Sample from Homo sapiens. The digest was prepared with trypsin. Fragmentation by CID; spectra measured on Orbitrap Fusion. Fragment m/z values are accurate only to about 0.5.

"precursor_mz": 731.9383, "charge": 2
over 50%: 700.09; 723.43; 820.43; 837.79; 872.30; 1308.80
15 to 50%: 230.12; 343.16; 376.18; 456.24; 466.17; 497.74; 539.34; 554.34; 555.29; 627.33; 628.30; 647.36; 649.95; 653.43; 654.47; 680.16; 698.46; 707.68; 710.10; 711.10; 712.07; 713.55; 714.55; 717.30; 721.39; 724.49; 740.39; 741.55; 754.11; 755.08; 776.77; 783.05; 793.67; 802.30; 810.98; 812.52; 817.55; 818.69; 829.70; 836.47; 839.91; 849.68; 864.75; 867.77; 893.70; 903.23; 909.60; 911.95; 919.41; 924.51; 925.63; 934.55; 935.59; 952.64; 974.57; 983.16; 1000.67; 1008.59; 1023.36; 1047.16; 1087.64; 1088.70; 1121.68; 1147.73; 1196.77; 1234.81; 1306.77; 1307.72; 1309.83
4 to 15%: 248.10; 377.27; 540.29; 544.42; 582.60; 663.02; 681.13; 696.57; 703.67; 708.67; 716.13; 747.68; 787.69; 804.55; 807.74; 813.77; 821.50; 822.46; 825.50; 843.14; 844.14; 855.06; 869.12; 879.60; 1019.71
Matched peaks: y(1) (376.18); y(2) (539.34); y(4) (723.43); y(5) (836.47); b(3) (627.33); b(4) (740.39); b(6) (924.51); b(7) (1087.64); y(2) M+1 (540.29); b(3) M+1 (628.30); y(4) M+1 (724.49)
Best candidate: (tmt)-SFYLALYK(tmt) [90%]
PTMs: a TMT 6/10/11-plex tag on the N-terminus and a TMT 6/10/11-plex tag on K8
Formula: C67[13C]8H113N11[15N]2O16
Theoretical neutral mass: 1461.8637 Da
Bonds covered: 4 of 7
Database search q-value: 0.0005
Source protein: Ribosome quality control complex subunit TCF25 (TCF25, Q9BQ70)
Protein's organism: Homo sapiens
Measured neutral mass: 1461.862 Da